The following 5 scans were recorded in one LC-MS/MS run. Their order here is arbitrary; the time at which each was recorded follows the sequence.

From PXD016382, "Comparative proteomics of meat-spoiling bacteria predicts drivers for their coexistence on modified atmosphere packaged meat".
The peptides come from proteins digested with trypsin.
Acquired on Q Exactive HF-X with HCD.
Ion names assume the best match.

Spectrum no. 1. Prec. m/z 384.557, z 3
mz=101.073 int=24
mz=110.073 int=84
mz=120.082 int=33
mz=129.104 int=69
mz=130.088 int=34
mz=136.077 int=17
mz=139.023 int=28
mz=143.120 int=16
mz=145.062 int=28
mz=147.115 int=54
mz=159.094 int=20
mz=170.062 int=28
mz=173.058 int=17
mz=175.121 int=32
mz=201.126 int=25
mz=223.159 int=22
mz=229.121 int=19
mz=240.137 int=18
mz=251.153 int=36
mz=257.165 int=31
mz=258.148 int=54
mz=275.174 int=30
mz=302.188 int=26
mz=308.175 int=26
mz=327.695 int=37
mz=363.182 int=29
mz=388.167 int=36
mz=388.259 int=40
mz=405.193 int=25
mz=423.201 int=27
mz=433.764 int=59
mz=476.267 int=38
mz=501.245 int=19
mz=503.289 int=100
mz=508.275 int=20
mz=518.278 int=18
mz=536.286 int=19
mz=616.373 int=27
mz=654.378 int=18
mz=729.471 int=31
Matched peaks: 147.115 [y_1] | 275.174 [y_2] | 388.259 [y_3] | 503.289 [y_4] | 616.373 [y_5] | 729.471 [y_6] | 433.764 [y_7²⁺] | 173.058 [b_2] | 423.201 [b_4] | 536.286 [b_5] | 129.104 [y_1-H2O] | 130.088 [y_1-NH3] | 257.165 [y_2-H2O] | 405.193 [b_4-H2O] | 518.278 [b_5-H2O] | 145.062 [a_2] | 258.148 [a_3] | 201.126 [int ID-CO] | 223.159 [int IH-CO] | 229.121 [int ID] | 251.153 [int IH] | 308.175 [int GIH] | 101.073 [immonium Q] | 110.073 [immonium H]
Best hit: N[Deamidated]GIHIIDLQK
Estimated probability: 98%
Eluted at 46.7 min

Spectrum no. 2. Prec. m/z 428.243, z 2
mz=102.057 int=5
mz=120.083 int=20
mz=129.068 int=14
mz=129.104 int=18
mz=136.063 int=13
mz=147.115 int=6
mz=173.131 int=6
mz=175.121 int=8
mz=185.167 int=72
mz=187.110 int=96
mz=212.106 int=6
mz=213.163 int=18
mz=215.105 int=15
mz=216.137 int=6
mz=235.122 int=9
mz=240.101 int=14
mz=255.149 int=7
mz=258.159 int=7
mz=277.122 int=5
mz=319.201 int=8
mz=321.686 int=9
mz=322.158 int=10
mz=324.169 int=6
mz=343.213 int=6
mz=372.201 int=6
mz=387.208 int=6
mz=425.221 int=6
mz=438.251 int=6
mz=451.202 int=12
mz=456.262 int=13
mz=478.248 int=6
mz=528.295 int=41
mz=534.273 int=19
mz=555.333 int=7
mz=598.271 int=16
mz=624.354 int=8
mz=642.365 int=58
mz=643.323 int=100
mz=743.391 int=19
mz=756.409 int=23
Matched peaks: 175.121 [y_1] | 343.213 [y_3] | 528.295 [y_5] | 643.323 [y_6] | 756.409 [y_7] | 213.163 [b_2] | 255.149 [y_2-NH3] | 185.167 [a_2]
Best hit: VLN[Deamidated]GQAPR
Estimated probability: 99%
Eluted at 26.8 min

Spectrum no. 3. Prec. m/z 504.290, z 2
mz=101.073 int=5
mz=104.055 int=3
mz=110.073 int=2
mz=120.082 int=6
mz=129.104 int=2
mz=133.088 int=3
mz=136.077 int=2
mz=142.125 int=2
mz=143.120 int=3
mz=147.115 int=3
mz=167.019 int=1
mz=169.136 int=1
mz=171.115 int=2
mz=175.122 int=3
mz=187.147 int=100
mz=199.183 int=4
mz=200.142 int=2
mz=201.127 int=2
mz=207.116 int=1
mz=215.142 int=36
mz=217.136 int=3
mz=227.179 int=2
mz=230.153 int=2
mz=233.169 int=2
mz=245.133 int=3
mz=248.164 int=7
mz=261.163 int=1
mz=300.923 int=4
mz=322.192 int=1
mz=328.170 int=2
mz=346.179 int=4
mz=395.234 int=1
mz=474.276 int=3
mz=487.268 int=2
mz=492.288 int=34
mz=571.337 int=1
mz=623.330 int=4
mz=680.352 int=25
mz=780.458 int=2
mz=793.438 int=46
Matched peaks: 147.115 [y_1] | 248.164 [y_2] | 395.234 [y_3] | 492.288 [y_4] | 623.330 [y_5] | 680.352 [y_6] | 793.438 [y_7] | 215.142 [b_2] | 129.104 [y_1-H2O] | 230.153 [y_2-H2O] | 474.276 [y_4-H2O] | 187.147 [a_2] | 143.120 [int LG-CO] | 171.115 [int LG] | 199.183 [int LL-CO] | 217.136 [int PF-CO] | 227.179 [int LL] | 245.133 [int PF] | 328.170 [int PFT-H2O] | 346.179 [int PFT] | 104.055 [immonium M] | 120.082 [immonium F]
Best hit: TLLGMPFTK
Estimated probability: 99%
Eluted at 54.3 min

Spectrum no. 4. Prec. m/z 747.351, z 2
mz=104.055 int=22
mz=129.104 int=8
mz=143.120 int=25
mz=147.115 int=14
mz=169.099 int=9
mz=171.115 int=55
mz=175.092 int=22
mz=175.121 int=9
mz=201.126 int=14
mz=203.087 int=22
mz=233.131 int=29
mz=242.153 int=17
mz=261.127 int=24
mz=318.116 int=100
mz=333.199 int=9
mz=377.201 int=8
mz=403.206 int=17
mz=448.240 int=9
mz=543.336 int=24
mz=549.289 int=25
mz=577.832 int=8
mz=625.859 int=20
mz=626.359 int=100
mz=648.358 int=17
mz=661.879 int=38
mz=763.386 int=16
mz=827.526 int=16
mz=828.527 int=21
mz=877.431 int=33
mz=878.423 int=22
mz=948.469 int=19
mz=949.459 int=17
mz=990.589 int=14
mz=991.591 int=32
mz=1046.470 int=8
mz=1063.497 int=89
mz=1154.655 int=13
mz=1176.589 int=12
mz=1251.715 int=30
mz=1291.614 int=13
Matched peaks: 175.121 [y_1] | 377.201 [y_3] | 448.240 [y_4] | 549.289 [y_5] | 648.358 [y_6] | 763.386 [y_7] | 877.431 [y_8] | 948.469 [y_9] | 1063.497 [y_10] | 1176.589 [y_11] | 1291.614 [y_12] | 203.087 [b_2] | 318.116 [b_3] | 1046.470 [y_10-NH3] | 175.092 [a_2] | 201.126 [int VT] | 104.055 [immonium M]
Best hit: MADLN[Deamidated]ANDVTAAMR
Estimated probability: 85%
Close rivals: MADLNAN[Deamidated]DVTAAMR (10%)
The peaks do not settle the modification site.
Eluted at 48.0 min

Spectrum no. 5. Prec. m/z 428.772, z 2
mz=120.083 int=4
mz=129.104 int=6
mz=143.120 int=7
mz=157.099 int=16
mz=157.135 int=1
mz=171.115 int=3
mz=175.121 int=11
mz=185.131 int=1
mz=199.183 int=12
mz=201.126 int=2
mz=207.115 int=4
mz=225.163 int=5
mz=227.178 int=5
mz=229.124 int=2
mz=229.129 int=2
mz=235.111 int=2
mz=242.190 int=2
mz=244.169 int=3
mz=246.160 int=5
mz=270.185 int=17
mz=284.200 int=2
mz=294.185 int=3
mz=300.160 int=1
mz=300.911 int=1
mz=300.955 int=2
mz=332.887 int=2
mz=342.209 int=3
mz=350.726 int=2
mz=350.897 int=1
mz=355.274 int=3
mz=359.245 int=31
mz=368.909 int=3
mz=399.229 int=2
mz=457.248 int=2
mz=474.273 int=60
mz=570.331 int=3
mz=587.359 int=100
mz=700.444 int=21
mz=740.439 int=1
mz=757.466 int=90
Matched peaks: 175.121 [y_1] | 246.160 [y_2] | 359.245 [y_3] | 474.273 [y_4] | 587.359 [y_5] | 294.185 [y_5²⁺] | 700.444 [y_6] | 350.726 [y_6²⁺] | 757.466 [y_7] | 157.099 [b_2] | 270.185 [b_3] | 457.248 [y_4-NH3] | 229.124 [y_4-NH3²⁺] | 570.331 [y_5-NH3] | 342.209 [y_6-NH3²⁺] | 740.439 [y_7-NH3] | 129.104 [a_2] | 242.190 [a_3] | 143.120 [int GI-CO] | 157.135 [int LA-CO] | 171.115 [int GI] | 185.131 [int LA] | 199.183 [int IL-CO] | 227.178 [int IL] | 284.200 [int GIL] | 300.160 [int DLA] | 399.229 [int GILD]
Best hit: VGILDLAR
Estimated probability: 99%
Eluted at 52.6 min